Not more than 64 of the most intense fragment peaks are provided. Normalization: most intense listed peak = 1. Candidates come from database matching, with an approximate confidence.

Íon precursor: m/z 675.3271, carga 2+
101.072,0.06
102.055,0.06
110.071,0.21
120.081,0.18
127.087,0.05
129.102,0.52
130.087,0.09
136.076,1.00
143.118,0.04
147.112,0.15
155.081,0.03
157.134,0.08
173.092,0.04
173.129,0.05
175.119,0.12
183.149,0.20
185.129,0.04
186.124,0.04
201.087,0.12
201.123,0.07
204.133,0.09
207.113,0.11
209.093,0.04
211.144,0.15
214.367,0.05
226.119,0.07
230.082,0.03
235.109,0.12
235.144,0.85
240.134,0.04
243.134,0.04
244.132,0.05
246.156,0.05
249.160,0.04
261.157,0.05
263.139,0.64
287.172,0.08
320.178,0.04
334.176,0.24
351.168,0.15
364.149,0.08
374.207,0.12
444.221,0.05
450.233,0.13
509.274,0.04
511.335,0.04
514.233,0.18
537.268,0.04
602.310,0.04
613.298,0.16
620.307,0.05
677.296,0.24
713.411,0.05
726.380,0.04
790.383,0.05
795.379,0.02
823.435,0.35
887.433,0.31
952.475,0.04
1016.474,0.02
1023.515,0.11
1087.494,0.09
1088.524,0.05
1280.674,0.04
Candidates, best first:
#1 VYAEPIYYM[+15.9949]GK | secure, 99%
Modified residues: oxidation on M9
Elemental formula: C64H92N12O18S
Share of listed intensity explained: 78%
Backbone bonds with an ion: 9 of 10
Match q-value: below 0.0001
Organism: Dreissena polymorpha
Neutral mass: 1348.640 Da
Stretches of unproven order: V1-Y2
Ion assignments:
y1 147.112
y2 204.133
y3 351.168
y4 514.233
y5 677.296
y6 790.383
y7 887.433
y7++ 444.221
y8 1016.474
b2 263.139
b3 334.176
y1-H2O 129.102
y1-NH3 130.087
y2-H2O 186.124
y3-CH4SO 287.172
y4-CH4SO 450.233
y5-CH4SO 613.298
y6-CH4SO 726.380
y7-CH4SO 823.435
y8-CH4SO 952.475
y9-CH4SO 1023.515
a2 235.144
int. AE-CO 173.092
int. PI-CO 183.149
int. AE 201.087
int. YA-CO 207.113
int. PI 211.144
int. YA 235.109
int. YAE 364.149
int. PIY 374.207
int. PIYY 537.268
immonium E 102.055
immonium Y 136.076

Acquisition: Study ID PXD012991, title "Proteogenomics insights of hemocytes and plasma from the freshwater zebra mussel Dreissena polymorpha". The sample analysed here came from Dreissena polymorpha. The digestion used trypsin. Instrument of acquisition: Q Exactive.